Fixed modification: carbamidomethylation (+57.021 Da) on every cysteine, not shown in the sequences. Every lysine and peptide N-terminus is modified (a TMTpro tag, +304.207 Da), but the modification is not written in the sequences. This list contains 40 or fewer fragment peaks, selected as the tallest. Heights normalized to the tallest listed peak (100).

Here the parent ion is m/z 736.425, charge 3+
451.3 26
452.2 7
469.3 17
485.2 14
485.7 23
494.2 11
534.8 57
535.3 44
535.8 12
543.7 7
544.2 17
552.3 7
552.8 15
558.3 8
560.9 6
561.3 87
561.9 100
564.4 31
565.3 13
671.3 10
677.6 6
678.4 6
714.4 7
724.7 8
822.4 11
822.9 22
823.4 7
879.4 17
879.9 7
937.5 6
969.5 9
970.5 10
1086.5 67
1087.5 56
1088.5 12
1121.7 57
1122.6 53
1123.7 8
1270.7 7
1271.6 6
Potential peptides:
1. FGETFTVPSPYILK (90%)
Intensity explained: 57%
Bond coverage: 5 of 13
From protein: Tryptophan--tRNA ligase (trpS, A0A291QEG7)
Location: 172-185
Taxon: Streptomyces formicae
Assigned peaks:
451.3	y1+
469.3	y5++
534.8	b7-H2O++
544.2	b7++
552.3	y7-H2O++
561.3	y7++
564.4	y2+
565.3	y2+ iso1
677.6	y3+
822.9	b12++
879.4	b13++
937.5	y5+
969.5	b6-H2O+
1086.5	b7+
1087.5	b7+ iso1
1121.7	y7+
1270.7	b9+
1271.6	b9+ iso1

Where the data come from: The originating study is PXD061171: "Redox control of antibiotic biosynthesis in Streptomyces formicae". This sample is of Streptomyces formicae origin. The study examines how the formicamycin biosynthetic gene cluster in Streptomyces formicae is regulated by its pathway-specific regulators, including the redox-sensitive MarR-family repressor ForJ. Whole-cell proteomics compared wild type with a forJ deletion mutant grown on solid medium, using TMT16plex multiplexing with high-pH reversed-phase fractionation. Sample details: material: whole-cell biomass; medium: SFM agar; time: 5 days growth. The protease used was trypsin. Instrument used: Orbitrap Eclipse. Fragmentation used: CID. Fragments were measured at unit resolution, so match them within 0.5 m/z.